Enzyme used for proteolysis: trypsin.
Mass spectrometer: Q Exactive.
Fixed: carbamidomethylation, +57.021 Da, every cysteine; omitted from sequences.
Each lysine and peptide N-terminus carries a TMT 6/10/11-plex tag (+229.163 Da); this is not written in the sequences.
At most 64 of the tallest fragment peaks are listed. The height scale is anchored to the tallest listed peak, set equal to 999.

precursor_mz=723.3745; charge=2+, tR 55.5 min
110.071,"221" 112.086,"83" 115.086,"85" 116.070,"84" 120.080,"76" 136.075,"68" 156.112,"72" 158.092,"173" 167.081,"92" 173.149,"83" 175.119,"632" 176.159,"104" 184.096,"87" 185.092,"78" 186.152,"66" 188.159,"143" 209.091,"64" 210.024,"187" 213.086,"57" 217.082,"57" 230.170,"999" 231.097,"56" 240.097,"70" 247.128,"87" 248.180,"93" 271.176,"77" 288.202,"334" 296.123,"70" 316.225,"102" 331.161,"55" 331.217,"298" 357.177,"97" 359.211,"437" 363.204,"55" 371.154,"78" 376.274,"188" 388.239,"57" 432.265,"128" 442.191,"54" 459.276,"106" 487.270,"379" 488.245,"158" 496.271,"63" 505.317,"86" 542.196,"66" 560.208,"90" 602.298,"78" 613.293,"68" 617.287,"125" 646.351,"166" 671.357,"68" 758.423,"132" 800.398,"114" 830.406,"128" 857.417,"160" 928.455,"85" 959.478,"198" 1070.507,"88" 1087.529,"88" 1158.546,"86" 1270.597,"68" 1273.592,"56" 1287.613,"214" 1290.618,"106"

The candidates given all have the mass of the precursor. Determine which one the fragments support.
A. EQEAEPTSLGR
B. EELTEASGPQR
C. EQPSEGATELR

(C)

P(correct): 99%
Matched peaks: {"immonium R-NH3": 112.086, "y1-NH3": 158.092, "y1": 175.119, "whole tag": 230.170, "y2-NH3": 271.176, "y2": 288.202, "a1": 331.217, "b1": 359.211, "PSEG internal": 371.154, "QPSE internal": 442.191, "a2": 459.276, "b2": 487.270, "y6": 646.351, "b4": 671.357, "b5": 800.398, "b6": 857.417, "b7": 928.455, "y9": 959.478, "y10-NH3": 1070.507, "y10": 1087.529, "b9": 1158.546}
Probably mixed in: AGDEIDEPSER/2 at m/z 723.85, with y4 488.245, b4 602.298, y5 617.287, b6 830.406